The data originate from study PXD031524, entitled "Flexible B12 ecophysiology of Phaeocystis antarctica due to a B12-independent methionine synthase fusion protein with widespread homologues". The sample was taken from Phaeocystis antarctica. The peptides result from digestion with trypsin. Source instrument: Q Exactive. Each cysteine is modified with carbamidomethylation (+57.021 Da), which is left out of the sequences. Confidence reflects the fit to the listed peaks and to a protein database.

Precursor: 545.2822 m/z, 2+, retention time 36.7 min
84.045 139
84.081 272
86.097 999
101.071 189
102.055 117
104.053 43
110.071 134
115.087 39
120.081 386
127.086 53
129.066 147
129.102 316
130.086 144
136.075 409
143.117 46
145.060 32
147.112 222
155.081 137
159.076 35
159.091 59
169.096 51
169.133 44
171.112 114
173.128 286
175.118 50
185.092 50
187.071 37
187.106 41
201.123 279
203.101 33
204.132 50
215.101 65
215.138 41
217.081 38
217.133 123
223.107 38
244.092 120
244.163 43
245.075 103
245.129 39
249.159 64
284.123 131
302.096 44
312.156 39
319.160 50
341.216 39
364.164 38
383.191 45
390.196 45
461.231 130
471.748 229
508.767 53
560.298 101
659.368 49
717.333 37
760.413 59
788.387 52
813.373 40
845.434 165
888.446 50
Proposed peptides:
  FPGEVVAAGDK	firm, 99%
Modifications: none | Chemical formula: C49H76N12O16 | Calculated monoisotopic mass: 1088.5502 Da | Explained intensity: 41% | Protein match: Glyceraldehyde-3-phosphate dehydrogenase (PANT1444_LOCUS2241, A0A7S0E1T7) | Position in protein: 55-65 | Protein's organism: Phaeocystis antarctica | Measured neutral mass: 1088.550 Da
Assignments: 147.112 (y1), 319.160 (y3), 390.196 (y4), 461.231 (y5), 560.298 (y6), 659.368 (y7), 845.434 (y9), 471.748 (y10++), 245.129 (b2), 129.102 (y1-H2O), 130.086 (y1-NH3), 217.133 (a2), 244.092 (internal-AGD), 284.123 (internal-PGE), 341.216 (internal-VVAA), 383.191 (internal-PGEV), 84.045 (imm. E-H2O), 84.081 (imm. K-NH3), 102.055 (imm. E), 120.081 (imm. F)